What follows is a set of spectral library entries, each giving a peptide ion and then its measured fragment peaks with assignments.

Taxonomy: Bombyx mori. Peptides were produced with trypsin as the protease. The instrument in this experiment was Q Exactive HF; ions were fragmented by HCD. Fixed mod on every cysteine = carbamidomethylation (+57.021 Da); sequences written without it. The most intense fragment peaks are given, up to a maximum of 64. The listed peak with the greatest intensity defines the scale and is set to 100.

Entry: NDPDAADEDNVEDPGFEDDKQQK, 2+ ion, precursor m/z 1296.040
126.055 10
127.039 3
129.102 4 y1-H2O
132.399 3
138.055 23
144.008 4
144.055 3
144.065 10
145.050 3
163.060 6
168.066 9
175.119 4
186.076 11
204.087 28
213.087 8 internal DP
230.077 6 b2
246.156 3
275.172 3 y2
284.125 10 internal PDA
355.162 5 internal PDAA
366.140 4
385.220 3 y3-H2O
386.202 3 y3-NH3
403.230 3 y3
470.189 14 internal PDAAD
496.168 3 b5-NH3
513.195 6 b5
531.326 11 y4
573.217 3
584.232 7 b6
599.234 4 internal PDAADE
629.304 3
646.353 9 y5
661.246 4 internal PGFEDD
699.257 4 b7
714.258 9
761.380 6 y6
789.342 8
828.301 7 b8
890.421 5 y7
899.387 5
917.402 4
927.370 5
943.328 4 b9
1045.460 7
1063.471 3
1075.465 4 y19^2
1094.516 4 y9
1156.432 4 b11
1171.439 15
1172.999 4 y21-NH3^2
1173.546 6 y10-H2O
1174.548 8 y10-NH3
1181.503 23 y21^2
1191.566 100 y10
1254.629 4
1287.037 5 precursor-H2O^2
1287.534 11 precursor-NH3^2
1306.593 9 y11
1400.509 17 b13
1435.637 9 y12
1554.832 4
1648.742 4 y14
1892.808 3 y16
ID confidence: 99%

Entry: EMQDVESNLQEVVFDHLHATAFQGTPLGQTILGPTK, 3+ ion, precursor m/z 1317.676
120.081 38 imm(F)
126.056 41
129.103 44 y1-H2O
133.061 36
136.076 50
138.056 100
144.066 16
146.411 17
146.448 33
146.485 30
146.522 23
147.113 28 y1
159.092 24
167.082 25
168.066 30
175.120 27
185.093 24
186.076 31
204.088 92
233.097 24 a2
243.081 24 b2-H2O
244.094 57 internal QD
279.135 25
345.215 29 y3
366.141 17
371.140 44 b3-H2O
389.152 16 b3
402.237 82 y4
486.168 76 b4-H2O
504.178 37 b4
515.321 51 y5
575.252 16 a5
585.236 27 b5-H2O
603.247 31 b5
628.406 15 y6
729.456 17 y7
732.285 15 b6
914.537 23 y9
1046.445 15 b9
1094.609 20 y21^2
1124.674 80 y11
1225.650 29 y23^2
1275.183 26 y24^2
1282.305 22
1282.589 30
1282.748 21 y13
1282.948 27
1291.136 15
1308.653 17
1309.637 19
1311.673 41 precursor-H2O^3
1324.724 19 y25^2
1389.236 19 y26^2
1444.766 21 y27-NH3^2
1453.274 17 y27^2
1453.775 33 y27^2 M+1
1557.885 19 y15
1563.720 18
1564.785 20
1566.833 17 y29^2
1610.354 29 y30^2
1666.367 22 y31-NH3^2
1674.885 36 y31^2
1729.971 15 y17
ID confidence: 99%

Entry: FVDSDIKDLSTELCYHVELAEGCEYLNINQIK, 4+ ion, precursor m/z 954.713
120.081 56 imm(F)
129.103 25 y1-H2O
130.087 15 y1-NH3
133.043 15 imm(C(cam))
136.076 100 imm(Y)
138.055 8
143.118 6
147.113 25 y1
159.092 6
175.119 12
198.088 6
199.072 7
200.140 7 internal LN-CO
201.124 8 internal LS
204.088 7
219.150 28 a2
228.135 12 internal LN
233.166 7
242.151 6 internal QI
243.110 8 internal NQ
244.094 6
247.145 15 b2
249.161 6
260.198 12 y2
261.160 8
288.204 8
290.081 7 internal CE
318.094 7 internal DSD
347.103 7 internal EGC
356.194 7 internal INQ
362.172 7 b3
388.256 6 y3
502.300 30 y4
564.232 13 b5
615.384 18 y5
677.315 9 b6
712.402 5 y6-NH3
729.428 57 y6
842.512 39 y7
920.410 7
929.493 6
933.877 11
934.081 7
934.488 7
950.455 6 precursor-NH3^4
1005.578 25 y8
1033.484 7
1076.481 7
1095.532 9
1120.500 5
1133.024 6
1133.528 9
1134.633 11
1138.569 9
1166.573 6
1168.545 11
1186.542 6
1224.567 6 b21-NH3^2
1231.071 8
1233.070 10
1233.567 19
1303.601 5
1406.115 10
1406.616 21
ID confidence: 99%

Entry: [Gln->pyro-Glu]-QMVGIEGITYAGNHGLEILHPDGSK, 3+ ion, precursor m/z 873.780
120.081 91
126.056 11
129.067 9 internal AG
129.103 100 y1-H2O
130.087 14 y1-NH3
136.076 88 imm(Y)
138.056 14
141.103 22
143.119 54 internal GI-CO
147.113 21 y1
157.098 9 internal VG
157.134 10
159.092 17
167.082 10
169.098 31
169.134 9
171.093 8
171.114 16 internal GI
173.129 11
175.120 22
185.093 11
197.130 11 internal IT-H2O
201.125 15
204.088 13
215.140 11 internal IT
223.109 11
229.119 8
240.135 11
242.188 9
258.146 8
268.167 9
288.204 21
291.168 12 y3
300.156 12 internal GIE
314.154 12 a3
318.149 16
342.150 31 b3
399.172 61 b4
484.261 31 a5
503.248 50 y5
512.256 27 b5
640.310 14 y6
641.303 13 b6
698.321 8 b7
705.319 9
731.409 15
737.383 11 y14^2
760.059 9 y22^3
772.900 13 y15^2
792.350 18
844.495 17
847.156 9
847.407 17
847.657 17
854.430 16 y16^2
892.426 9
904.955 38 y17^2
961.499 11 y18^2
990.008 50 y19^2
1045.525 14 y20-H2O^2
1054.530 65 y20^2
1071.627 10
1139.583 12 y22^2
1165.632 11 y11
ID confidence: 99%